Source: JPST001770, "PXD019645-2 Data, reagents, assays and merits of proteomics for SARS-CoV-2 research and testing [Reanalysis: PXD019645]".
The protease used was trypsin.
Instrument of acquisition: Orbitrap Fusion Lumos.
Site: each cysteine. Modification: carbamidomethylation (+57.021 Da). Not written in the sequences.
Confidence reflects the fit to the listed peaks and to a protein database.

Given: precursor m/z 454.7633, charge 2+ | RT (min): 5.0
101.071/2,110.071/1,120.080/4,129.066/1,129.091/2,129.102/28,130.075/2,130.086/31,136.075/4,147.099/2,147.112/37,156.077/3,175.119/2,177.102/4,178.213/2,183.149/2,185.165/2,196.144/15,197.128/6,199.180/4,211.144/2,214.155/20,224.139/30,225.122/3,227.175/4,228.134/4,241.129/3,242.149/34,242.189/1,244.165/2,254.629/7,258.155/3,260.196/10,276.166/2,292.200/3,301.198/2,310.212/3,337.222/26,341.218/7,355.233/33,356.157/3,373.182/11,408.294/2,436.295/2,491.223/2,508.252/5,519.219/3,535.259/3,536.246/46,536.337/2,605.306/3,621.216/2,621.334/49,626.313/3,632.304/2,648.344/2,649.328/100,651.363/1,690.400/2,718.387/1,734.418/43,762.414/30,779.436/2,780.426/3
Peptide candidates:
#1 TRDYLIK | 95%
Modified residues: none
Formula: C41H69N11O12
Calculated monoisotopic mass: 907.5127 Da
Backbone bonds with an ion: 5 of 6
Neutral mass: 907.512 Da
Order not shown by the fragments: T1-R2
Peak annotations:
129.102 → y1-18
130.086 → y1-17
136.075 → immonium Y
147.112 → y1
199.180 → internal LI-28
227.175 → internal LI
241.129 → b2-17
258.155 → b2
260.196 → y2
356.157 → b3-17
373.182 → b3
508.252 → a4
519.219 → b4-17
536.246 → b4
536.337 → y4
621.334 → a5
632.304 → b5-17
649.328 → b5
651.363 → y5
734.418 → a6
762.414 → b6